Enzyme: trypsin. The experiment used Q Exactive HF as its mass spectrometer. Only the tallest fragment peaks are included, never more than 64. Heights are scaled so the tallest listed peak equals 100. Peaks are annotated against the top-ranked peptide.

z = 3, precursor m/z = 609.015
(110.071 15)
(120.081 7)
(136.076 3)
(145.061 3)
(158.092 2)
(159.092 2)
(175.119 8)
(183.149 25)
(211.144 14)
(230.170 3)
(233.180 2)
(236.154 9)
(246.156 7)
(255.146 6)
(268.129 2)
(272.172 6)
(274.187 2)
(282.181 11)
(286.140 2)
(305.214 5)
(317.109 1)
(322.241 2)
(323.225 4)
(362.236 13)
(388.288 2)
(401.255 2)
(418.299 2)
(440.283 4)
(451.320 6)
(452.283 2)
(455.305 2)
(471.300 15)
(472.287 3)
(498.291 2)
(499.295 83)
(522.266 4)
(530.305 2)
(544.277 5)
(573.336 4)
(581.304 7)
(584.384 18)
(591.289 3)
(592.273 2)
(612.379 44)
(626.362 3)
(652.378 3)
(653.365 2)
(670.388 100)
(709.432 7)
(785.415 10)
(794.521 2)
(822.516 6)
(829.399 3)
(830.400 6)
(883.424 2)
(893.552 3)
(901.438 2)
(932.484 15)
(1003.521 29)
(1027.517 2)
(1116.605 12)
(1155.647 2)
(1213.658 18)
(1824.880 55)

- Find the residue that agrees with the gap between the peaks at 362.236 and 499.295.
  The spacing of 137.059 matches histidine (H), whose residue mass is 137.059.

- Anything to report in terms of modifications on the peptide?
  Yes, the peptide bears a TMTpro tag on the N-terminus.

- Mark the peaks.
  y1 +R = 175.119; y2 +P = 272.172; y4 +SI = 472.287; y5 +T = 573.336; y6 +P = 670.388; y7 +D = 785.415; y8 +F = 932.484; y9 +A = 1003.521; y10 +L = 1116.605; y11 +P = 1213.658; b1 +[+304.2071]-G = 362.236; b2 +H = 499.295; b3 +I = 612.379; b4 +P = 709.432; b5 +L = 822.516; b6 +A = 893.552; b8 +FD = 1155.647; y1-NH3 = 158.092; y2-NH3 = 255.146; y6-H2O = 652.378; y6-NH3 = 653.365; a2 = 471.300; a3 = 584.384; a5 = 794.521; int IP-CO = 183.149; int IP = 211.144; int PTS-H2O = 268.129; int PLA = 282.181; int PTS = 286.140; int PLAFD = 544.277; Imm-H = 110.071; Imm-F = 120.081; tag ion = 305.214

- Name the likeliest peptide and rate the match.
  * [+304.2071]-GHIPLAFDPTSIPR 99%

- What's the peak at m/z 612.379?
  The peak at m/z 612.379 belongs to b3, i.e. the first 3 residues (GHI), charge 1+.

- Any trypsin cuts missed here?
  Missed cleavages: none.